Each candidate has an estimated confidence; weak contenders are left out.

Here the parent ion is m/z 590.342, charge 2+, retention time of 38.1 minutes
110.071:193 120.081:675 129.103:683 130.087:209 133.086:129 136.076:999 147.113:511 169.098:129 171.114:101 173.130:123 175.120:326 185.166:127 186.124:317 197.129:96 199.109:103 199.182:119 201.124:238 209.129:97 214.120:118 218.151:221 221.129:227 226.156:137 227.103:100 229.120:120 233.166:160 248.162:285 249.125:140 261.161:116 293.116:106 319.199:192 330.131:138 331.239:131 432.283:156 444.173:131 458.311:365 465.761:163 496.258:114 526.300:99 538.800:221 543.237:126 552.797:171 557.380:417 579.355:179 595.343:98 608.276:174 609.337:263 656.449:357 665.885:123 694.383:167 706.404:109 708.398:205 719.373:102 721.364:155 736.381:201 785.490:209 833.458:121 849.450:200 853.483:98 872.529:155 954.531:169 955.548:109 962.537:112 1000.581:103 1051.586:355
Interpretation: KPTFFDILAK (prob. 99%)
Formula: C58H90N12O14; Calculated monoisotopic mass: 1178.6699 Da; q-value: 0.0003; Neutral mass: 1178.669 Da
Annotation:
m/z 147.113: y1 +K
m/z 218.151: y2 +A
m/z 331.239: y3 +L
m/z 853.483: y7
m/z 954.531: y8 +T
m/z 1051.586: y9 +P
m/z 526.300: y9++
m/z 226.156: b2 +KP
m/z 849.450: b7
m/z 962.537: b8 +L
m/z 129.103: y1-H2O
m/z 130.087: y1-NH3
m/z 201.124: y2-NH3
m/z 209.129: b2-NH3
m/z 608.276: internal-PTFFD
m/z 120.081: imm. F

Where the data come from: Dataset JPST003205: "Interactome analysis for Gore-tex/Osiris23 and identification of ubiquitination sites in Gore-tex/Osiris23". The origin of the sample is Drosophila melanogaster. Recorded for this sample: strain: Schneider 2 (S2) cells; material: cultured cells; medium: Sf-900II serum-free medium. The protease used was trypsin.